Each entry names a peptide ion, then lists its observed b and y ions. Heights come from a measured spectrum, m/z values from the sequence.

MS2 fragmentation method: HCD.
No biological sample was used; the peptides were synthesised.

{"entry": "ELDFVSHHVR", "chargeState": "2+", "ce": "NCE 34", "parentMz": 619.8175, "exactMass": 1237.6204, "peakList": [[175.119,358,"y1"],[243.134,81,"b2"],[274.187,283,"y2"],[318.172,80,"y5^2"],[358.161,164,"b3"],[367.706,53,"y6^2"],[411.246,265,"y3"],[441.241,147,"y7^2"],[483.227,18,"b8^2"],[498.754,97,"y8^2"],[505.229,35,"b4"],[548.305,229,"y4"],[555.296,57,"y9^2"],[604.298,15,"b5"],[635.337,999,"y5"],[734.406,428,"y6"],[881.474,301,"y7"],[965.448,23,"b8"],[996.501,500,"y8"],[1064.516,24,"b9"],[1109.585,21,"y9"]]}

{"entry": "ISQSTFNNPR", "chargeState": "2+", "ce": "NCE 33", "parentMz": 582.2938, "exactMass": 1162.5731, "peakList": [[175.119,61,"y1"],[201.123,101,"b2"],[272.172,226,"y2"],[324.167,11,"y5^2"],[329.182,25,"b3"],[374.690,12,"y6^2"],[386.215,115,"y3"],[416.214,15,"b4"],[482.236,18,"y8^2"],[500.258,234,"y4"],[525.752,11,"y9^2"],[647.326,319,"y5"],[748.374,438,"y6"],[835.406,999,"y7"],[963.464,274,"y8"],[1050.496,424,"y9"]]}

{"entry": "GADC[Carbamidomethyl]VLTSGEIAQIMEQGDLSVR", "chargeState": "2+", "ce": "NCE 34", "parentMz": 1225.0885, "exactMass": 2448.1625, "peakList": [[175.119,813,"y1"],[244.093,199,"b3"],[361.219,238,"y3"],[404.123,292,"b4"],[474.303,999,"y4"],[503.192,411,"b5"],[774.410,437,"y7"],[903.453,482,"y8"],[1034.494,898,"y9"],[1147.578,345,"y10"],[1275.636,478,"y11"],[1346.673,672,"y12"],[1459.757,532,"y13"],[1645.821,805,"y15"],[1732.853,470,"y16"],[1833.901,478,"y17"]]}